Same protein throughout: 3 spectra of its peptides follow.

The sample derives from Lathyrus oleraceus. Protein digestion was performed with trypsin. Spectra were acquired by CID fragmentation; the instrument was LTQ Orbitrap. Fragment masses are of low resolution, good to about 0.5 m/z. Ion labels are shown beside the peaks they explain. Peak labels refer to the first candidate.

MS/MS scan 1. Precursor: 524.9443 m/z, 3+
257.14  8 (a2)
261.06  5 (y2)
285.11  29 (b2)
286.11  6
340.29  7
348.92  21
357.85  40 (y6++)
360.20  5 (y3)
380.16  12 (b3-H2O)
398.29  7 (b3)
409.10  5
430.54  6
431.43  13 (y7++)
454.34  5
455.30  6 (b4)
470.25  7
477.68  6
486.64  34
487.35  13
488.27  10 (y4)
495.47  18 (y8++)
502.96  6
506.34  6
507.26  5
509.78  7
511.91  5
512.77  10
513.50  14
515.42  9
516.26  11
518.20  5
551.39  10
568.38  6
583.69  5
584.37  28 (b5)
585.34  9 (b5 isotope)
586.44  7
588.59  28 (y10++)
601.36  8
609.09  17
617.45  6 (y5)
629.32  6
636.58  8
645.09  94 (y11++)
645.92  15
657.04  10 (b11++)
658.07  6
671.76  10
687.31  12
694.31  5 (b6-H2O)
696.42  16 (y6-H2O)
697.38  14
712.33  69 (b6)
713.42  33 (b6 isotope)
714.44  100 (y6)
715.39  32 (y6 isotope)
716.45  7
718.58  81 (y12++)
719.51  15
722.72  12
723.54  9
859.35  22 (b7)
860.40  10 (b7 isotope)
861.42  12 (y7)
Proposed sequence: HFLGEQFPEKVNK
Certainty: 0.99

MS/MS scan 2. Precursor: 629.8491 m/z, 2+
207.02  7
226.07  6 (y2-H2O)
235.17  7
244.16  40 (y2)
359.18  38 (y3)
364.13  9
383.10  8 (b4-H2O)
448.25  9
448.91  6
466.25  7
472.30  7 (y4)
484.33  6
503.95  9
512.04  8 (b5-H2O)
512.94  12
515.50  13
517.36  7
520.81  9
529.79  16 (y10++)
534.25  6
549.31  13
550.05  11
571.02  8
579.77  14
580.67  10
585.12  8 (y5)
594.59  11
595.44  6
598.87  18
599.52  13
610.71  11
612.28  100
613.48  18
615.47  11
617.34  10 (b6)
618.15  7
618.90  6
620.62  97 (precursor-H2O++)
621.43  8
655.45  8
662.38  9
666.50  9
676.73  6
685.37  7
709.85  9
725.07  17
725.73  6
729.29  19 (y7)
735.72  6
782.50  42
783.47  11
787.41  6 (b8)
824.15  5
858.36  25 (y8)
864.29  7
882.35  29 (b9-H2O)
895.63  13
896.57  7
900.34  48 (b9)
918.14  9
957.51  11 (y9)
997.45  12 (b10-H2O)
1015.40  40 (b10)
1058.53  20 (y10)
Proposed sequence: SLTVESGLIDPK
Certainty: 0.99

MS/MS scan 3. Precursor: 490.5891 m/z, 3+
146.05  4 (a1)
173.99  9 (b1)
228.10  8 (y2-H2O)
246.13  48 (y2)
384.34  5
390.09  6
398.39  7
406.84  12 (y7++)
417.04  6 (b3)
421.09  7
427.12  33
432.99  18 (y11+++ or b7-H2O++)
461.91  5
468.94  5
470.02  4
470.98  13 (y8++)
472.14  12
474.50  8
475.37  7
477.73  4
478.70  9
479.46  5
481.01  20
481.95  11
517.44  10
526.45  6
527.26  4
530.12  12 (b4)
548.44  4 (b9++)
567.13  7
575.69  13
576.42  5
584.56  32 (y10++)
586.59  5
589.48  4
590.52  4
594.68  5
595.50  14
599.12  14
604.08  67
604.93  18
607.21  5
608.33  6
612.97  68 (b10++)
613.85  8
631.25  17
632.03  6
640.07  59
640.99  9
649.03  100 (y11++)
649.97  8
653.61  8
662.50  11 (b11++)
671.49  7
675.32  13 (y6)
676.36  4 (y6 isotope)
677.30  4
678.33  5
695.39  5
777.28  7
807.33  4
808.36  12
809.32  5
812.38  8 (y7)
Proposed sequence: [+42.0106]-MENIKHSNVEVK
Certainty: 0.90

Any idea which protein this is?
AB hydrolase-1 domain-containing protein (KIW84_057505, A0A9D4X193, Pisum sativum).

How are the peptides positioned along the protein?
MENIKHSNVEVK (1-12), SLTVESGLIDPK (232-243), HFLGEQFPEKVNK (290-302).

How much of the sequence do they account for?
37 of its 313 residues (12%).